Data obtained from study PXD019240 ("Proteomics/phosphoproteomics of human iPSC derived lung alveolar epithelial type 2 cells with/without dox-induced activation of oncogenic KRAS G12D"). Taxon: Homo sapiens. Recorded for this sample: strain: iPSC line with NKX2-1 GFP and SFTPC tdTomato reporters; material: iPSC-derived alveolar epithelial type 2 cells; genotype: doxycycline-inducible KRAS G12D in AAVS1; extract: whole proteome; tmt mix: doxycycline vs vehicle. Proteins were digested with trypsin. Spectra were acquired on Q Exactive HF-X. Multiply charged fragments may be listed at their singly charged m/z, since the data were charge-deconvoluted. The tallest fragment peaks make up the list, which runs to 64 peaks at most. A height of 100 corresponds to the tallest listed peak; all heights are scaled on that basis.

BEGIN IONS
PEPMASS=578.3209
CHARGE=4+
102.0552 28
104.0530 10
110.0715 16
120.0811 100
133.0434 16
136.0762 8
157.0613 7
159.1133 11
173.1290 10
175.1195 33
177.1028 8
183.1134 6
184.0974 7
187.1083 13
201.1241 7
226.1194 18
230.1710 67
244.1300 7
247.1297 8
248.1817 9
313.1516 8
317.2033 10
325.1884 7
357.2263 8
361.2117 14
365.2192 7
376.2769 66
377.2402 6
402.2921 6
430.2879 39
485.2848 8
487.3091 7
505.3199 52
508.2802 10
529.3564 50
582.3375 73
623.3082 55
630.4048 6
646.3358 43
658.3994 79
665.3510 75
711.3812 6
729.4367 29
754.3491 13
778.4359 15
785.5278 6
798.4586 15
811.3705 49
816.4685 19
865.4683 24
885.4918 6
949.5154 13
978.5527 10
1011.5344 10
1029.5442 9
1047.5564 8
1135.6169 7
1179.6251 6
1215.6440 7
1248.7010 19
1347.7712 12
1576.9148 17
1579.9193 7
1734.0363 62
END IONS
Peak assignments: 102.06 = immonium E; 133.04 = immonium C(cam); 226.12 = internal SGV-H2O; 230.17 = tag ion; 244.13 = internal SGV; 317.20 = b(1); 376.28 = y(1); 402.29 = a(2); 430.29 = b(2); 487.31 = y(2)-H2O; 505.32 = y(2); 529.36 = b(3); 630.40 = a(4); 658.40 = b(4); 665.35 = y(3); 729.44 = b(5); 778.44 = y(4); 798.46 = b(6)-H2O; 816.47 = b(6); 865.47 = y(5); 885.49 = b(7)-H2O; 978.55 = y(6); 1029.54 = b(9)-H2O; 1047.56 = b(9); 1215.64 = b(11)-H2O
Matches:
1. (tmt)-SLVEASSSGVSVLSLC(cam)EK(tmt), 99%
PTMs: a TMT 6/10/11-plex tag on the N-terminus, carbamidomethylation on C16 and a TMT 6/10/11-plex tag on K18; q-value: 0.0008; Protein match: Proliferation-associated protein 2G4 (PA2G4, Q9UQ80); Residues: 34-51